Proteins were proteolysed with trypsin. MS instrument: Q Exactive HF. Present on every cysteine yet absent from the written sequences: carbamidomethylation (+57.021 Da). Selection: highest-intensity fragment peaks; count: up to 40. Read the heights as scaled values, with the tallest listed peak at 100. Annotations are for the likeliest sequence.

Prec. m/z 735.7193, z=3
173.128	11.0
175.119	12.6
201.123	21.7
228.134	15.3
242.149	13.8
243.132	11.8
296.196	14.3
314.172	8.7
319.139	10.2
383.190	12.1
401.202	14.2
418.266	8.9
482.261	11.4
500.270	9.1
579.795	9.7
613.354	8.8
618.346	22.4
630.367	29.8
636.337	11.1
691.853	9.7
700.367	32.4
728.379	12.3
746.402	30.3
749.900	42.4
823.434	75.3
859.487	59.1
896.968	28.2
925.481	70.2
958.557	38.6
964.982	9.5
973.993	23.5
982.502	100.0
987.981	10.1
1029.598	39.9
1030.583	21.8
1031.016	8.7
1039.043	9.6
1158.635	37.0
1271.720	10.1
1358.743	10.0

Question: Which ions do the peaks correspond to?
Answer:
- y1 +R, 175.12
- y5, 630.37
- y10(2+), 579.80
- y11(2+) +I, 636.34
- y12(2+) +Q, 700.37
- y13(2+) +V, 749.90
- y14(2+) +F, 823.43
- y15(2+) +F, 896.97
- y16(2+) +G, 925.48
- y17(2+) +N, 982.50
- y18(2+) +I, 1039.04
- b3 +GAI, 242.15
- y12-NH3(2+), 691.85
- y17-NH3(2+), 973.99
- internal-IN, 228.13
- internal-NGF, 319.14

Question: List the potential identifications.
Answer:
- GAINGFFVQILNGEDGIRER - 0.99